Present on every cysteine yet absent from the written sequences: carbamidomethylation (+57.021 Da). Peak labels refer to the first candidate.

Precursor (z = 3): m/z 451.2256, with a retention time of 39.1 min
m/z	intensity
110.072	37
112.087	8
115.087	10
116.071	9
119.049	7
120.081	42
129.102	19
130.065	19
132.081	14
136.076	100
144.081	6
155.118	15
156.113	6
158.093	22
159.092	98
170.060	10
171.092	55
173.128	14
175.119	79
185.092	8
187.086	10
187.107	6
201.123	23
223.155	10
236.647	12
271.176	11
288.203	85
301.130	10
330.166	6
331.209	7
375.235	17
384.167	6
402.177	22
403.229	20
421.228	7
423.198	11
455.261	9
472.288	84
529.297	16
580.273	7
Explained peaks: 175.119 -> y(1), 288.203 -> y(2), 403.229 -> y(3), 402.177 -> b(3), 158.093 -> y(1)-NH3, 271.176 -> y(2)-NH3, 384.167 -> b(3)-H2O, 580.273 -> b(10)-H2O^2, 301.130 -> internal YH, 423.198 -> internal HIGD, 110.072 -> H immonium, 112.087 -> R-NH3 immonium, 136.076 -> Y immonium
Top hit: TYHIGDYVDIR (90%)
Calculated monoisotopic mass: 1350.6568 Da; Error: -1.4 ppm; Cleavages seen: 4 of 10; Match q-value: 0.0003; Neutral mass: 1350.655 Da; Order not fixed by the main ion series: T1-H3, I4-V8

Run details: The proteins underwent trypsin digestion. Spectra were acquired by HCD fragmentation.